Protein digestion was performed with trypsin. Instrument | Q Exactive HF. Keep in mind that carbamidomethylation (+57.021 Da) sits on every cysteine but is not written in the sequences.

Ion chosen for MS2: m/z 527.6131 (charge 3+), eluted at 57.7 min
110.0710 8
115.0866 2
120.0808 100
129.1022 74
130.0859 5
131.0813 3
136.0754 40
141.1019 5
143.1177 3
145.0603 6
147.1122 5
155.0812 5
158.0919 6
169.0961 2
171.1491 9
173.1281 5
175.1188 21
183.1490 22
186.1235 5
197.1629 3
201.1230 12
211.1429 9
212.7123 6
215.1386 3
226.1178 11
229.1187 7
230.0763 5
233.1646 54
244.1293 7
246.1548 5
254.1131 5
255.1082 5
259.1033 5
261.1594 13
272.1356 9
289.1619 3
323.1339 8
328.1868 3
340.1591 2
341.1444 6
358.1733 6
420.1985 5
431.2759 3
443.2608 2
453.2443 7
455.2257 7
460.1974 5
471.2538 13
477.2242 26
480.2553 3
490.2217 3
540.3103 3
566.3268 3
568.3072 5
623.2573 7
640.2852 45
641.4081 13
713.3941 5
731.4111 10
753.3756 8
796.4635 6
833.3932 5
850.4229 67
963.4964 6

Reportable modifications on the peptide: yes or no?
No, none to report.

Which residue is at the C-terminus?
R, that is, arginine.

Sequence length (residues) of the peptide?
Residue count: 13.

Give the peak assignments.
120.0808 [F immonium] | 850.4229 [y7] | 233.1646 [a2] | 640.2852 [y5] | 136.0754 [Y immonium] | 477.2242 [y4] | 183.1490 [internal IP-CO] | 175.1188 [y1] | 471.2538 [internal INDK] | 261.1594 [b2] | 731.4111 [b6] | 211.1429 [internal IP] | 272.1356 [y2-NH3] | 753.3756 [y6] | 244.1293 [internal DK] | 623.2573 [y5-NH3] | 358.1733 [b3-NH3] | 963.4964 [y8] | 158.0919 [y1-NH3] | 833.3932 [y7-NH3] | 713.3941 [b6-H2O] | 420.1985 [y3] | 460.1974 [y4-NH3] | 230.0763 [internal ND] | 490.2217 [b4] | 289.1619 [y2]

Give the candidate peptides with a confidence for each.
FINDKIPIYGMNR
Match confidence: near certain

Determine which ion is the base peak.
m/z 120.0808 is labelled F immonium, which refers to the immonium ion of phenylalanine.

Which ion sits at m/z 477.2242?
Assignment for m/z 477.2242: y4, i.e. the last 4 residues (GMNR), charge 1+.

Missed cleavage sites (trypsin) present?
n = 1; after K5.

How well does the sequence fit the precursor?
Computed m/z 527.6133, giving -0.4 ppm error.